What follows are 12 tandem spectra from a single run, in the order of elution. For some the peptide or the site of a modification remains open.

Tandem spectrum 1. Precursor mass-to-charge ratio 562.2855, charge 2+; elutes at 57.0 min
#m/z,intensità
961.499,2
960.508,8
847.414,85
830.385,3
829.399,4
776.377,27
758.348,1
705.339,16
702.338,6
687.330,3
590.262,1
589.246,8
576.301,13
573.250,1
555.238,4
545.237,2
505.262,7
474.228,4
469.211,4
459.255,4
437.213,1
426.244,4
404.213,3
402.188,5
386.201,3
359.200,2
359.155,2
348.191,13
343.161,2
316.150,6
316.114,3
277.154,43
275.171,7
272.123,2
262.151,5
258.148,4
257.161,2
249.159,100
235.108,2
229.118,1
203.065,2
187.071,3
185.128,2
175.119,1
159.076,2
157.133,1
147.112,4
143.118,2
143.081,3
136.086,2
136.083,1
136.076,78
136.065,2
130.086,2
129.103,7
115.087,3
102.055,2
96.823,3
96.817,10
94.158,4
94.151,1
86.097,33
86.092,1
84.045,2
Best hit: none found

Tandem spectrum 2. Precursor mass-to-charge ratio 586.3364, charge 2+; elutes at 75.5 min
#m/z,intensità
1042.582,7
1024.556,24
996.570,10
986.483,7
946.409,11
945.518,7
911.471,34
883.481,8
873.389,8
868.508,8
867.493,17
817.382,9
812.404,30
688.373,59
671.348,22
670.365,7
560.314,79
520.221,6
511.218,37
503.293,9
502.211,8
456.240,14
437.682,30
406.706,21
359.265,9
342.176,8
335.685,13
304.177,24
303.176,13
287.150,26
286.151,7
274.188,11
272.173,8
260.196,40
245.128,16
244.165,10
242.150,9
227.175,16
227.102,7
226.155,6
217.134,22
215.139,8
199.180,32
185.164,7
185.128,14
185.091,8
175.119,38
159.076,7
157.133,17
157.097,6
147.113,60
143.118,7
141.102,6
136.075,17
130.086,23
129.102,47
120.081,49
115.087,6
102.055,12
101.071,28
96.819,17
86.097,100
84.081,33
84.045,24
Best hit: no peptide assigned

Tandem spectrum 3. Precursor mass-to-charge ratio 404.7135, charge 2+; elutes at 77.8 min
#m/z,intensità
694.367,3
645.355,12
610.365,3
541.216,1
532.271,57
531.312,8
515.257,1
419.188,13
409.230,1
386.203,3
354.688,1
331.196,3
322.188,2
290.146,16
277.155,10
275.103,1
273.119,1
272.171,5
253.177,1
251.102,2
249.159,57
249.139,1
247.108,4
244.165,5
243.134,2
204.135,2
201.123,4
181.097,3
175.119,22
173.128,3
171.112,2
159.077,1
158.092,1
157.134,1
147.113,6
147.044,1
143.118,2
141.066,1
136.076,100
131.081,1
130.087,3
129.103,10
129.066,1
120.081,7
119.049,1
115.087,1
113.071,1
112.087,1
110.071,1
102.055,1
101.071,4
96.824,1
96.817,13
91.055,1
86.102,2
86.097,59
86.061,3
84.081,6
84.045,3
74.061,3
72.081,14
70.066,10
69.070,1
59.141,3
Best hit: unassigned

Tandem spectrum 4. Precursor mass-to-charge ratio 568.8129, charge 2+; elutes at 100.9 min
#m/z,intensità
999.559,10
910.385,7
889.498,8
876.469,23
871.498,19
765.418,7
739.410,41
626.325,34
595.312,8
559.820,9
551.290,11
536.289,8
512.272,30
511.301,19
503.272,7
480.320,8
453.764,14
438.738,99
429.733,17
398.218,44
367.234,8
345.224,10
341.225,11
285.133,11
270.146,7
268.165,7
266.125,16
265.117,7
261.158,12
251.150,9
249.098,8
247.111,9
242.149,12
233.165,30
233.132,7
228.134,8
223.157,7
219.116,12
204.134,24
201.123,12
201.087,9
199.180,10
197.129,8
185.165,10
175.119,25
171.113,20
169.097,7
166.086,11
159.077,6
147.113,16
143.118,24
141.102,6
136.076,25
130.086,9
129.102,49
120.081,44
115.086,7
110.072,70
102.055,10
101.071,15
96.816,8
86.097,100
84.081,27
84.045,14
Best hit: HQGLLQDLGR, possible
Labelled peaks:
84.045  immonium Q-17
86.097  immonium L/I
101.071  immonium Q
110.072  immonium H
175.119  y1
249.098  b2-17
266.125  b2
345.224  y3
871.498  y8
999.559  y9

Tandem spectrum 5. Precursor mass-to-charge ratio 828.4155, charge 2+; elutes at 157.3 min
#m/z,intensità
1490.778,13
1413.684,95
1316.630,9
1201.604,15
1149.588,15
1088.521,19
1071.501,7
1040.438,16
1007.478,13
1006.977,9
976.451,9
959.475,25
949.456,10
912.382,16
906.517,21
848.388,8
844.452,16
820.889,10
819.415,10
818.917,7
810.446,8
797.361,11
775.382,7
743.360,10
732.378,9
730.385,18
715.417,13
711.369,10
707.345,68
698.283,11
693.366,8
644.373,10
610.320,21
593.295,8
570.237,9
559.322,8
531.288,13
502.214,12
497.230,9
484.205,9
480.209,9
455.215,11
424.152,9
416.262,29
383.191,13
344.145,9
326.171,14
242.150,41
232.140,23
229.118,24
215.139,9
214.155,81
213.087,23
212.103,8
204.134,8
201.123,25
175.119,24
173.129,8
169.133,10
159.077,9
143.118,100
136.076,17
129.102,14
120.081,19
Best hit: unidentified

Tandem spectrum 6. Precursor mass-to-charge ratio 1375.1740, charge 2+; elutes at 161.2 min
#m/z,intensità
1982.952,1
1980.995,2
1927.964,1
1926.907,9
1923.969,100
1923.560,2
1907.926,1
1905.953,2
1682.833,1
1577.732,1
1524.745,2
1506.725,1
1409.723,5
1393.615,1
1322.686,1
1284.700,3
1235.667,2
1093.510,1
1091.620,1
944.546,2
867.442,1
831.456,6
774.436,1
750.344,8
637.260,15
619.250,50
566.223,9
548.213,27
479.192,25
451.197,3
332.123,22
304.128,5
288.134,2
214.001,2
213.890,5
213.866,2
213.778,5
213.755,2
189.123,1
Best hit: unidentified

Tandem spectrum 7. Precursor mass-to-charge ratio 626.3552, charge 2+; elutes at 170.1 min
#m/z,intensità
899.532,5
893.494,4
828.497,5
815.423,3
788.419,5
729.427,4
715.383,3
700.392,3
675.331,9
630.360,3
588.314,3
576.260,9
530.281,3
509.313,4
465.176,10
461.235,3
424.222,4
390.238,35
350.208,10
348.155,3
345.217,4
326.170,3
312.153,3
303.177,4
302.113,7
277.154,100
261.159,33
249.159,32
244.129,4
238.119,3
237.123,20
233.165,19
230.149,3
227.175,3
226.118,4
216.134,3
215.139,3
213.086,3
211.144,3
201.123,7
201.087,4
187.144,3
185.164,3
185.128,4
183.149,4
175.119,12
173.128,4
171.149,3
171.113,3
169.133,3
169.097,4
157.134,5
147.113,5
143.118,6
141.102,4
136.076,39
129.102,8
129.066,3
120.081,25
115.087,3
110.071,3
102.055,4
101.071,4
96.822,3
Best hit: no reliable match

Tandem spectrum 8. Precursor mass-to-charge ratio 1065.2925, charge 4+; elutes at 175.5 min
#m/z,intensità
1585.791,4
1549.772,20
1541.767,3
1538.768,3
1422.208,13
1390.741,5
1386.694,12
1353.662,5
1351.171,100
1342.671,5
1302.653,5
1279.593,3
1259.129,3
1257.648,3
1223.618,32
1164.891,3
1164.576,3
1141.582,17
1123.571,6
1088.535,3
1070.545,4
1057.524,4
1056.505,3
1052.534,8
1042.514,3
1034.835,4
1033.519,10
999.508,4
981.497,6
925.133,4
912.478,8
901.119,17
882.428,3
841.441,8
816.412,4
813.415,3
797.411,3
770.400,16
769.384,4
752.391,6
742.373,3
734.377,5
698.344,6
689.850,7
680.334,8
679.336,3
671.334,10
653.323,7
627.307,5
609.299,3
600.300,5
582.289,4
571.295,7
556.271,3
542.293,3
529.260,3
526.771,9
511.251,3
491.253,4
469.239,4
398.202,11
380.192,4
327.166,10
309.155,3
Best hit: not identified

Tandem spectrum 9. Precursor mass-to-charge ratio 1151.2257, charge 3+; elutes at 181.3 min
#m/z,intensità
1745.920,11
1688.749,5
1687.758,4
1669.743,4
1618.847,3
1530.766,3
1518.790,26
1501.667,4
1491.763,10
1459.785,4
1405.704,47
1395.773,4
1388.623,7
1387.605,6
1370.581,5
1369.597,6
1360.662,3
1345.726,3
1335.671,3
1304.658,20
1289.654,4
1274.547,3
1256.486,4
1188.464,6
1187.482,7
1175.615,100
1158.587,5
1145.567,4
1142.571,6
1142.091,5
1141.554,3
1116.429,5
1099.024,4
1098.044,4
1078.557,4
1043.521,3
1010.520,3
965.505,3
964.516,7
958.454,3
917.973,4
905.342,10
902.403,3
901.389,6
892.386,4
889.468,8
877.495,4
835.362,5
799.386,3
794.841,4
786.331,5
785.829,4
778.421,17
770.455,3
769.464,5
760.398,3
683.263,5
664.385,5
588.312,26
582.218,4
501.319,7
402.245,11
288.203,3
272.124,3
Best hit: unknown

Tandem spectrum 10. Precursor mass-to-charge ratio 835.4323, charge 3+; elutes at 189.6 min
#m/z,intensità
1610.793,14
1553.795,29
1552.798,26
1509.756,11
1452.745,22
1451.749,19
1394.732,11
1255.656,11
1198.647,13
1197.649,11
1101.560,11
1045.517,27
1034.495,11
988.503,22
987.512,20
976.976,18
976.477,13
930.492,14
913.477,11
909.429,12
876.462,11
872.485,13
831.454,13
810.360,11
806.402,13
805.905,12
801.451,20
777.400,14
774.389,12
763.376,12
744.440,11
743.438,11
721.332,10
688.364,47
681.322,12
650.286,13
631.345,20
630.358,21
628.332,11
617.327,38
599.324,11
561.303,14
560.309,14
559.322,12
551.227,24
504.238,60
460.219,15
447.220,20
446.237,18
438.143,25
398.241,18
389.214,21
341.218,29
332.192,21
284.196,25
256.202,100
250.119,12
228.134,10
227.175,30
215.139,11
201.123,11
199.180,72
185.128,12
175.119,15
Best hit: no confident match

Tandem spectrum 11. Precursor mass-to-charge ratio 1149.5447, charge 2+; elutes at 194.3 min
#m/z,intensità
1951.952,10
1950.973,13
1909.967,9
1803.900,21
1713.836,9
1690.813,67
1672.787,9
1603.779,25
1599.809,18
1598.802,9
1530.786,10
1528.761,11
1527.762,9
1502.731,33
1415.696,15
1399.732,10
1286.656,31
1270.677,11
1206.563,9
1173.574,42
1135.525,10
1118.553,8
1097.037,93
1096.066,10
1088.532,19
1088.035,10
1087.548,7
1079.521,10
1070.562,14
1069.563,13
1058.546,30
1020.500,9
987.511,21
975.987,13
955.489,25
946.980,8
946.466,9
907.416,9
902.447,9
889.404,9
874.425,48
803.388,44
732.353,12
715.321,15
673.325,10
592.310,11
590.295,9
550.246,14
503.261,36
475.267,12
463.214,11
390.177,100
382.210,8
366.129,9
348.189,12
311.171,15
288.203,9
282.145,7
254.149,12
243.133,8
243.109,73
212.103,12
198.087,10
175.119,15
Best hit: no confident match

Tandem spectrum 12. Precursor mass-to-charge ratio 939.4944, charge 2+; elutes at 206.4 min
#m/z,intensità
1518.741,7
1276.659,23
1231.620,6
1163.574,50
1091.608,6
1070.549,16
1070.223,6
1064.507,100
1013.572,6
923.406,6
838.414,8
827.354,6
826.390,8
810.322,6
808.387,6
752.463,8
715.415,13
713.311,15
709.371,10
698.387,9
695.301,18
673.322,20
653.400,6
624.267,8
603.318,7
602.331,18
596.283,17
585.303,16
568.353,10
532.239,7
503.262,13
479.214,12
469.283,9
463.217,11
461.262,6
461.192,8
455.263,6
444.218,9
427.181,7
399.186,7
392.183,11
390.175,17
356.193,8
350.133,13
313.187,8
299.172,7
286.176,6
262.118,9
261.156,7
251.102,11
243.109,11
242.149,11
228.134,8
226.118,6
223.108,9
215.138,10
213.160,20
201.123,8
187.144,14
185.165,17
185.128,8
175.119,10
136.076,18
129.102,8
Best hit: no reliable match

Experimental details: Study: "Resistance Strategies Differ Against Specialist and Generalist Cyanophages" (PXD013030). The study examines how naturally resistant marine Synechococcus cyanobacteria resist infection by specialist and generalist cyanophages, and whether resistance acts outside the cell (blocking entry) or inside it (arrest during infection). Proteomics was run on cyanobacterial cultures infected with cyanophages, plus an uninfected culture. Proteolytic enzyme: trypsin. MS/MS on Q Exactive, fragmentation by HCD.